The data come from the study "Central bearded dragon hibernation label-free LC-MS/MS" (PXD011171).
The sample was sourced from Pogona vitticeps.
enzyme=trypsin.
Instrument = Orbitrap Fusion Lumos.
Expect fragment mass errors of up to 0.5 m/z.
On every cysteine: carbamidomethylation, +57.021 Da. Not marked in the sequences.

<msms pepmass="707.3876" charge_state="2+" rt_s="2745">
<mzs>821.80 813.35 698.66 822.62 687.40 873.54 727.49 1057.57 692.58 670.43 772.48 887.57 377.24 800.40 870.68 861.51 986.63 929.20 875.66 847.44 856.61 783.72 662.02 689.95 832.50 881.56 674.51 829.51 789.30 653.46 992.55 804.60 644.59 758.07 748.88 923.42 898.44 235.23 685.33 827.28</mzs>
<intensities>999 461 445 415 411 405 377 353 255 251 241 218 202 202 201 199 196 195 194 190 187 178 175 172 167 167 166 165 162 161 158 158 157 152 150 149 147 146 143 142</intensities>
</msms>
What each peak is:
- 687.40: y6
- 698.66: parent-H2O²⁺
- 727.49: b7
- 800.40: y7
- 887.57: y8
- 992.55: b10
- 1057.57: y10
Hits:
1) SIRGLSLPPACSR - 90%
Calculated monoisotopic mass: 1412.7558 Da
Mass error: +3.4 ppm
Share of listed intensity explained: 23%
Measured neutral mass: 1412.761 Da
Residues the ladder does not order: S1-R3, G4-L5, P8-A10, C11-R13